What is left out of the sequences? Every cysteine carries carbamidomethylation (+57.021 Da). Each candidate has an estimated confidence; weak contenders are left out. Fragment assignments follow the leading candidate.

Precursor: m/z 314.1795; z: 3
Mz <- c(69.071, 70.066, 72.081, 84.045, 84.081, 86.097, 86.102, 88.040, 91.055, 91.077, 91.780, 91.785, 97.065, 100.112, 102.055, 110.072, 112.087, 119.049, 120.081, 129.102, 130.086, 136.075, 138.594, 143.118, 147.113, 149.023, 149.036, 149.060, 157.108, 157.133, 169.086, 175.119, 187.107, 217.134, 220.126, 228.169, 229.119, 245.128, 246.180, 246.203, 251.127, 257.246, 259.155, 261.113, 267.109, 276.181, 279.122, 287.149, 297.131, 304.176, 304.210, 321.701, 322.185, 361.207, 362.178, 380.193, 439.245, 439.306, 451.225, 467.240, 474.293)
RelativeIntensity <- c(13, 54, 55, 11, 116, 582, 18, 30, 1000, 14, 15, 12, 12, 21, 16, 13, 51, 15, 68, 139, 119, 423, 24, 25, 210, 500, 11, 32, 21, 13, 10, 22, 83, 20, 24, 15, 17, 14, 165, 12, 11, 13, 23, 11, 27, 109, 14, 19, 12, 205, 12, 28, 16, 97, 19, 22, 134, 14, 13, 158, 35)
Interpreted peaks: 147.11 y1 | 246.18 y2 | 361.21 y3 | 474.29 y4 | 304.18 b2 | 467.24 b3 | 129.10 y1-H2O | 130.09 y1-NH3 | 228.17 y2-H2O | 287.15 b2-NH3 | 276.18 a2 | 439.25 a3 | 229.12 int. LD | 72.08 immonium V | 84.08 immonium K-NH3 | 86.10 immonium L/I | 88.04 immonium D | 112.09 immonium R-NH3 | 120.08 immonium F | 136.08 immonium Y
Candidate: RFYLDVK, probability 99%
Modifications: none
Elemental formula: C45H69N11O11
Precursor mass error: -1.2 ppm
Explained intensity: 55%
Backbone bonds with an ion: 5 of 6
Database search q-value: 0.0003

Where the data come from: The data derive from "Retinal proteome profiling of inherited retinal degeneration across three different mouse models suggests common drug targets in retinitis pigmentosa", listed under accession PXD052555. The sample material stems from Mus musculus. Experimental condition: material: retina; genotype: wild type; health: healthy; time: postnatal day 38; setting: dark rearing to postnatal day 28, then cyclic light rearing for 9 days; sex: female. Digestion was done with trypsin. Recorded with HCD fragmentation (instrument: Q Exactive).